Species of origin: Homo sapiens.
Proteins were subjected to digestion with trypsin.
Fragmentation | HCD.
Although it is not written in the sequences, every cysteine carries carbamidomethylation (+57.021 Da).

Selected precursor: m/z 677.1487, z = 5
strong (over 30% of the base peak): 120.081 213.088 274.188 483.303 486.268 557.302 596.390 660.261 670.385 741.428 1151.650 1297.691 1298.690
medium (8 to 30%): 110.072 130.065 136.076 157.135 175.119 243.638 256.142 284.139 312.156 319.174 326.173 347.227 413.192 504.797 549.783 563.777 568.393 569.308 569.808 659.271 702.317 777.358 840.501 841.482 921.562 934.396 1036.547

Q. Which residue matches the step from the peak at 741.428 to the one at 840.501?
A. Subtraction gives 99.073, which matches the residue mass of valine (V) (99.068).

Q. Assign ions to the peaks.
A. {"b2-NH3++": 120.08, "y1": 175.12, "int(PD)": 213.09, "y4++": 243.64, "y2": 274.19, "int(PW)": 284.14, "int(PDV)": 312.16, "int(PLD)": 326.17, "b6++": 347.23, "b4": 483.30, "y4": 486.27, "b9++": 504.80, "y5": 557.30, "a5": 568.39, "b10-H2O++": 569.31, "b10-NH3++": 569.81, "b5": 596.39, "y6": 670.39, "y7": 741.43, "y8": 840.50, "b8": 921.56, "y11": 1151.65, "b12": 1297.69, "y12": 1298.69}

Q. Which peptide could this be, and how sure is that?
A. RVINLPLDSM[Oxidation]AAPWETGDTFPDVVAIAPDVR
Probability correct: 0.99

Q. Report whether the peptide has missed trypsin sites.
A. 1; cleavage was missed after R1.

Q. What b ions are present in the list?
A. b4, b5, b6, b8, b9 and b12.

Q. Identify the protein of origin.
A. N-acetylmuramoyl-L-alanine amidase (PGLYRP2, Q96PD5), residues 136 to 166.

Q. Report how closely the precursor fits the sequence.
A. Calculated m/z 677.1488 implies an error of -0.1 ppm.